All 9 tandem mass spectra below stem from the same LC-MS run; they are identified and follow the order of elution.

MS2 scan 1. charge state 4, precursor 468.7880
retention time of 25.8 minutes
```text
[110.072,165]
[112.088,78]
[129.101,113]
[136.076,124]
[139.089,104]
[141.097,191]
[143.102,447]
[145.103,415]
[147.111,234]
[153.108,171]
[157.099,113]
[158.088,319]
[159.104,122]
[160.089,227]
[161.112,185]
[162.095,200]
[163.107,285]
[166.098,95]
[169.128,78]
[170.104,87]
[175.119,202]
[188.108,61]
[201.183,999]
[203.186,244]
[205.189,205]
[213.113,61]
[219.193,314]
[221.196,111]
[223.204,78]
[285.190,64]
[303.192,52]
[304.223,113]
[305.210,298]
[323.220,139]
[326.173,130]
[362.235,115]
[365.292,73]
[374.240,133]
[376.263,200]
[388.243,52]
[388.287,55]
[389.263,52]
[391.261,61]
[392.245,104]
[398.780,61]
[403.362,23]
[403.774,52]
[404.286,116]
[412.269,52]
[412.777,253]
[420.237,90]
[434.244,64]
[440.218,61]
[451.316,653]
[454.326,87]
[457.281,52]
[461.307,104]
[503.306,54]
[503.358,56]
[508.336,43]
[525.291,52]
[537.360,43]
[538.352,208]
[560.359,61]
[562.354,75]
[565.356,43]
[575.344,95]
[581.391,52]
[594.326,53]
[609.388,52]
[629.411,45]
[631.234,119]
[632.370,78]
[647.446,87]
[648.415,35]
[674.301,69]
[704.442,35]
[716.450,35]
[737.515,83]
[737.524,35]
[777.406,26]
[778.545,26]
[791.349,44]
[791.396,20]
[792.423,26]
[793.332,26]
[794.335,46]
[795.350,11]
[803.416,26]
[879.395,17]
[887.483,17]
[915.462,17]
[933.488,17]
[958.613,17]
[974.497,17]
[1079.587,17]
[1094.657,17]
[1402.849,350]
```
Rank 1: (+304.21)-SK(+304.21)PLDNASK(+304.21)
Probability correct: 90%
Explained intensity: 12%
Peak annotations:
* 451.316 = y1
* 412.777 = b2++
* 538.352 = y2
* 461.307 = b3++
* 392.245 = b1
* 403.774 = b2-H2O++
* 609.388 = y3

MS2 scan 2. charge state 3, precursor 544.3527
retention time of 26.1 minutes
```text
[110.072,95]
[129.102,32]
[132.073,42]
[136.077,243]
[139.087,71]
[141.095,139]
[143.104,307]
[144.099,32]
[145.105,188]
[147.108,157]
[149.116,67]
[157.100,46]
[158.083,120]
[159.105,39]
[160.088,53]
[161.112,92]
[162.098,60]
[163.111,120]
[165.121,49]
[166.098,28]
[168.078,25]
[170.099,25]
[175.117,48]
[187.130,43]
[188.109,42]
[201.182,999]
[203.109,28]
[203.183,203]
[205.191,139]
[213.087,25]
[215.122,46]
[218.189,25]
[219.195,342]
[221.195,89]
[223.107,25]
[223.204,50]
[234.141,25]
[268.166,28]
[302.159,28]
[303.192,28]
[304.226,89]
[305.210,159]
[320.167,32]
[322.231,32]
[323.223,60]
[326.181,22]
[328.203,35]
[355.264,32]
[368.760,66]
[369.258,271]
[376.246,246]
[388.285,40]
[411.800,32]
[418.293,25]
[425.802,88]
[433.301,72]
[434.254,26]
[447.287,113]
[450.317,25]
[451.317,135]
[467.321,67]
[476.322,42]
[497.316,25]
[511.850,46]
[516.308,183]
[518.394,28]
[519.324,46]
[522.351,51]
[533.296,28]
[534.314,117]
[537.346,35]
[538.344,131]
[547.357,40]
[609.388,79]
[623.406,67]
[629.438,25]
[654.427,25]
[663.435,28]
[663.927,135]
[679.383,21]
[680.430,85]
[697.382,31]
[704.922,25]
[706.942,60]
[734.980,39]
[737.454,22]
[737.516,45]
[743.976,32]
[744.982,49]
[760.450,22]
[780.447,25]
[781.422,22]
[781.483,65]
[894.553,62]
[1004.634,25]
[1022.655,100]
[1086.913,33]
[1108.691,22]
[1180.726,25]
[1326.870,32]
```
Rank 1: (+304.21)-K(+304.21)ITAASK(+304.21)
Probability correct: 90%
Explained intensity: 17%
Peak annotations:
* 369.258 = b1++
* 305.210 = cleaved tag
* 451.317 = y1
* 538.344 = y2
* 425.802 = b2++
* 680.430 = y4
* 609.388 = y3
* 467.321 = b3-H2O++
* 781.483 = y5
* 894.553 = y6
* 511.850 = b4++
* 737.516 = b1
* 476.322 = b3++
* 547.357 = b5++

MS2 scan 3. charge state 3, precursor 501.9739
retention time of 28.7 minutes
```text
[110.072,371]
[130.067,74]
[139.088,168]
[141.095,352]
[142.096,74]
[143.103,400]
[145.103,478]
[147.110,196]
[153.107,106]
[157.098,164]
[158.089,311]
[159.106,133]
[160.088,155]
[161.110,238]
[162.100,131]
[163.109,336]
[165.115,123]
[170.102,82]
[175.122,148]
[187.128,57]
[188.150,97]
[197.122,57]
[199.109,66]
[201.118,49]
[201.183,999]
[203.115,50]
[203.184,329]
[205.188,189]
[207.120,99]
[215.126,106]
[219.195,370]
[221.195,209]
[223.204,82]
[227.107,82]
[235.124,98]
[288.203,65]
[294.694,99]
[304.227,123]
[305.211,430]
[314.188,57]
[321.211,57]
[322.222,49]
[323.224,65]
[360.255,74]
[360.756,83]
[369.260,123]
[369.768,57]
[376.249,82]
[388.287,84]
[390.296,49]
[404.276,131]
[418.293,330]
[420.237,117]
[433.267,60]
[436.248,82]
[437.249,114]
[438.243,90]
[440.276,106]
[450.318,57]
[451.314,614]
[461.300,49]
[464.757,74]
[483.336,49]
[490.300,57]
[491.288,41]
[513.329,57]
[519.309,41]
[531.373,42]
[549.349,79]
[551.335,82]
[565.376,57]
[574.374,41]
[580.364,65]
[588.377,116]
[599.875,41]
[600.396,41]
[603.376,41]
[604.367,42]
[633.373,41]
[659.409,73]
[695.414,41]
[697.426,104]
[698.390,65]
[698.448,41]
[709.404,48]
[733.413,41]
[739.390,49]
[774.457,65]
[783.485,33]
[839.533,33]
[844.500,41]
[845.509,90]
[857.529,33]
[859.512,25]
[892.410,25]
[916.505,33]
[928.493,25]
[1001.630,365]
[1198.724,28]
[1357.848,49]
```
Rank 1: (+304.21)-IIEGGAAHK(+304.21)
Probability correct: 99%
Explained intensity: 18%
Peak annotations:
* 451.314 = y1
* 305.211 = cleaved tag
* 110.072 = imm(H)
* 418.293 = b1
* 588.377 = y2
* 294.694 = y2++
* 845.509 = b6
* 659.409 = y3
* 774.457 = b5
* 390.296 = a1
* 531.373 = b2
* 844.500 = y6

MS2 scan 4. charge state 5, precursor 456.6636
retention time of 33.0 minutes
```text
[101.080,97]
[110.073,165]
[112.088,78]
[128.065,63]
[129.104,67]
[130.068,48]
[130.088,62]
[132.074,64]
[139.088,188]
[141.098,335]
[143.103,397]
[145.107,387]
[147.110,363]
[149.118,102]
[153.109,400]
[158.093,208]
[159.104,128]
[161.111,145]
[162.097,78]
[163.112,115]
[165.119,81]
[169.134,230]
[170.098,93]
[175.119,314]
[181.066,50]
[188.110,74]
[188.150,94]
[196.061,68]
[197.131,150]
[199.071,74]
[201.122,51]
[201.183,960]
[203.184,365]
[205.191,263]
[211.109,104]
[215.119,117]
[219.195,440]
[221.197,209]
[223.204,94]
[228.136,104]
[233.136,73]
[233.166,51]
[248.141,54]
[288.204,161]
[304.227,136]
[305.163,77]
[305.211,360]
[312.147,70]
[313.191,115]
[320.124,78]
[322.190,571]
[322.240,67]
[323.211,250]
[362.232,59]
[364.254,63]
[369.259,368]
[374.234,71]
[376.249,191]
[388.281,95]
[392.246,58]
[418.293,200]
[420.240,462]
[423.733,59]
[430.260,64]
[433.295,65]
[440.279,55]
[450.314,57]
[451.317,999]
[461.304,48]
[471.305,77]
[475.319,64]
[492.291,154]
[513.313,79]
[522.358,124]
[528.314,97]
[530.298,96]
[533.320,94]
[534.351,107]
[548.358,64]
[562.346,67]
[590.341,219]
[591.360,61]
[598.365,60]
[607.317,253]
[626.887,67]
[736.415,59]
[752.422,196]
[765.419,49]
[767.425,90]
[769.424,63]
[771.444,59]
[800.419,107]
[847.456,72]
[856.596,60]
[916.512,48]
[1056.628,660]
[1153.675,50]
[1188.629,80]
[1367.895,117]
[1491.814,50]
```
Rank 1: (+304.21)-K(+304.21)FGDPVVQSDM(+15.99)K(+304.21)
Probability correct: 98%
Explained intensity: 19%
Peak annotations:
* 451.317 = y1
* 1056.628 = b4
* 369.259 = b1++
* 305.211 = cleaved tag
* 800.419 = y4
* 534.351 = y2-CH4SO
* 471.305 = b3++
* 626.887 = b6++
* 598.365 = y2
* 856.596 = a2
* 736.415 = y4-CH4SO
* 1153.675 = b5

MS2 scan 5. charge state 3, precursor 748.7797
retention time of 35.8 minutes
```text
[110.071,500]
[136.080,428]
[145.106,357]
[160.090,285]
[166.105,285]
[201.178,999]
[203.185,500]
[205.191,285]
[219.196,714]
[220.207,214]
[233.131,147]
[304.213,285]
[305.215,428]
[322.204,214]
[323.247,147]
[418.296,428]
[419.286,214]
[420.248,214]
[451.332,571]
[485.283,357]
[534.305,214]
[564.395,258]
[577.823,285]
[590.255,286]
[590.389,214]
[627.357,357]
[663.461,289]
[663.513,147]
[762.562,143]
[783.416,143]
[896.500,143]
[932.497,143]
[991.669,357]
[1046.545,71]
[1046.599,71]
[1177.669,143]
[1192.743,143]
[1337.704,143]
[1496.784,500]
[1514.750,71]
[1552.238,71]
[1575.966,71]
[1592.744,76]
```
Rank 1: (+304.21)-IATGHGQQGVTQVVLK(+304.21)
Probability correct: 90%
Explained intensity: 36%
Peak annotations:
* 451.332 = y1
* 110.071 = imm(H)
* 305.215 = cleaved tag
* 418.296 = b1
* 485.283 = b7++
* 627.357 = b10++
* 991.669 = y6
* 663.461 = y3
* 577.823 = b9++
* 564.395 = y2
* 590.389 = b3
* 762.562 = y4
* 1337.704 = b11-NH3

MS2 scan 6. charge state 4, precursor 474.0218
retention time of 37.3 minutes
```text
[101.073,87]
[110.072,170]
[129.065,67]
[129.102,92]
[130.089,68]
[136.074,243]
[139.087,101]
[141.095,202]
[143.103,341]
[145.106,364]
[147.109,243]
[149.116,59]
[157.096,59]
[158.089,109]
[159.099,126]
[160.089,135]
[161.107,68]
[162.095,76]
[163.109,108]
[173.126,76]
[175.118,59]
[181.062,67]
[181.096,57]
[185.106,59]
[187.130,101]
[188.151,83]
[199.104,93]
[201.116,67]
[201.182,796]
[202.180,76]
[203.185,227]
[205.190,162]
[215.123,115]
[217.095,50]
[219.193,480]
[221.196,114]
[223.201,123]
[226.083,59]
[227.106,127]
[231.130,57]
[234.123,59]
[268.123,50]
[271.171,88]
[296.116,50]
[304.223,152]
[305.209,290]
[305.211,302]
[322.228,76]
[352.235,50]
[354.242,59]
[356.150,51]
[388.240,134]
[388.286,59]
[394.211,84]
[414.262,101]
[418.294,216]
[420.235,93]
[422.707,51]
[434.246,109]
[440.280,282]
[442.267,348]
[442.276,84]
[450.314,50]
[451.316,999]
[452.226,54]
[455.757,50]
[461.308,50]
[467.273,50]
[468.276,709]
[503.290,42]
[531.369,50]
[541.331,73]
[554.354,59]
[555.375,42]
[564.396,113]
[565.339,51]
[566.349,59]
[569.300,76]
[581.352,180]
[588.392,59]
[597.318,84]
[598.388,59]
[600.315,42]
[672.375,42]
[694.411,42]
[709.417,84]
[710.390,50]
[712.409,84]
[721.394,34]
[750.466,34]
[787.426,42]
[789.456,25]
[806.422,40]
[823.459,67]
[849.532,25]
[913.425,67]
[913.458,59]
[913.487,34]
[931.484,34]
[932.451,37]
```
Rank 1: (+304.21)-HVMDGSLPTSLK(+304.21)
Probability correct: 90%
Explained intensity: 17%
Peak annotations:
* 451.316 = y1
* 305.211 = cleaved tag
* 110.072 = imm(H)
* 564.396 = y2
* 271.171 = b2++
* 394.211 = b4++
* 442.276 = b1
* 541.331 = b2
* 913.458 = b6-H2O
* 672.375 = b3
* 849.532 = y5

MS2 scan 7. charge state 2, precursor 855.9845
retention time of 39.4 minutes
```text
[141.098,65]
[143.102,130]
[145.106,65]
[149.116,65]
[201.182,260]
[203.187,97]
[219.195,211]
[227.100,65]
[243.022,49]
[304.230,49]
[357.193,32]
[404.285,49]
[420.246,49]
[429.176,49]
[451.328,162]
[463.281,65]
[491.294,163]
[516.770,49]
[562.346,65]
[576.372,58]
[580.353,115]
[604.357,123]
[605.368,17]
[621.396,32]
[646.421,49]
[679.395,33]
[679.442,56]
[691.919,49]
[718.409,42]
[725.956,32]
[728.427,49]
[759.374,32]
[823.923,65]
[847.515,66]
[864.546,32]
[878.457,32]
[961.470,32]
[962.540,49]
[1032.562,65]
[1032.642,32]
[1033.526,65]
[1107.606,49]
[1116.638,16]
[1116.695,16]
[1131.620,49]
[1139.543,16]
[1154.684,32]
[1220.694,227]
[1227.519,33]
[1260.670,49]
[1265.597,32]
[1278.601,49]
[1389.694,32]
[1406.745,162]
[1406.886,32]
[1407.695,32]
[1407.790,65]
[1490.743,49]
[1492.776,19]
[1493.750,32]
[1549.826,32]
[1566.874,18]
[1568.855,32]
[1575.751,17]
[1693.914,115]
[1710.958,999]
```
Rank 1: (+304.21)-WLNENAVEK(+304.21)
Probability correct: 99%
Explained intensity: 22%
Peak annotations:
* 1220.694 = y8
* 491.294 = b1
* 451.328 = y1
* 580.353 = y2
* 562.346 = y2-H2O
* 1032.562 = b6
* 576.372 = a2
* 679.442 = y3
* 1131.620 = b7
* 1107.606 = y7
* 1260.670 = b8
* 718.409 = b3

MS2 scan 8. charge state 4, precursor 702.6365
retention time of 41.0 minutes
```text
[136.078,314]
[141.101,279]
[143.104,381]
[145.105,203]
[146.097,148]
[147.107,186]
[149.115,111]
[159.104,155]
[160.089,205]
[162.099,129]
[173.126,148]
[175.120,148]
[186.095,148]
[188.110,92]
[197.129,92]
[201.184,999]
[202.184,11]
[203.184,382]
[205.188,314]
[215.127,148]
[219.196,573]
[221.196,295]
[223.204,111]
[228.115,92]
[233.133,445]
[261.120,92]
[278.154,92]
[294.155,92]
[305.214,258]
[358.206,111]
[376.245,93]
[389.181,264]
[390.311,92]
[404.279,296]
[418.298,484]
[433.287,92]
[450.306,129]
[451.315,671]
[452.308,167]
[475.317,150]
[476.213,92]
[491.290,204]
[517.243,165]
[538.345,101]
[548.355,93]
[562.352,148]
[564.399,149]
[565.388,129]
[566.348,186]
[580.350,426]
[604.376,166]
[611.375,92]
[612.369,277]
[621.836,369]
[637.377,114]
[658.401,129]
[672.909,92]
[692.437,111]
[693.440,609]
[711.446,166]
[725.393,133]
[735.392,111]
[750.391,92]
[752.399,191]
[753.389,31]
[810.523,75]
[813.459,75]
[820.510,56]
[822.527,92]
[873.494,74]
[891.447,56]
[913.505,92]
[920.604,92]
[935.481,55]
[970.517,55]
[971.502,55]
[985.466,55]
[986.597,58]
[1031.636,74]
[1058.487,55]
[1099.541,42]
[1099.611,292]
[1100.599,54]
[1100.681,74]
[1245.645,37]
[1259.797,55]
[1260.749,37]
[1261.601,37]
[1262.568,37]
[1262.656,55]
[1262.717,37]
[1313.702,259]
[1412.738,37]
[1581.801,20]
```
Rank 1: (+304.21)-LGHVVM(+15.99)GNNAVSPYQQVIEK(+304.21)
Probability correct: 99%
Explained intensity: 31%
Peak annotations:
* 451.315 = y1
* 693.440 = y3
* 418.298 = b1
* 580.350 = y2
* 621.836 = b9++
* 136.078 = imm(Y)
* 612.369 = b3
* 389.181 = internal-PYQ
* 1313.702 = b10
* 305.214 = cleaved tag
* 711.446 = b4
* 475.317 = b2
* 562.352 = y2-H2O
* 750.391 = b12++
* 294.155 = internal-GHV
* 476.213 = internal-SPYQ
* 810.523 = b5
* 935.481 = b15-H2O++
* 1412.738 = b11

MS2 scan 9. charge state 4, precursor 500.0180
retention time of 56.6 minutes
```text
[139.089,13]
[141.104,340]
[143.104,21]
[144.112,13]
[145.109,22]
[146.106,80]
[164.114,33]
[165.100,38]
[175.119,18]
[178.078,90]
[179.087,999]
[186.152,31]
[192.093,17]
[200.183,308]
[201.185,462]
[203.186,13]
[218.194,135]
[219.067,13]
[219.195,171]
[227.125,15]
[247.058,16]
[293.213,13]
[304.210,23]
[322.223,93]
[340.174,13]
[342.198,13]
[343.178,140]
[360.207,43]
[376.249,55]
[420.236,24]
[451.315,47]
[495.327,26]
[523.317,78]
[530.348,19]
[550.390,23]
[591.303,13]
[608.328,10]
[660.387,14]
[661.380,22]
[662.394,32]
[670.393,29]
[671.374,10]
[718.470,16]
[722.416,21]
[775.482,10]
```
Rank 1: (+304.21)-AFFPC(+45.99)FDTPAVK(+304.21)
Probability correct: 90%
Explained intensity: 8%
Peak annotations:
* 523.317 = b2
* 376.249 = b1
* 451.315 = y1
* 670.393 = b3
* 495.327 = a2
* 550.390 = y2
* 718.470 = y4

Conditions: This sample is of Homo sapiens origin. Experimental condition: strain: Calu-3; material: cells. Digestion protease: trypsin. Data were collected on TripleTOF 5600.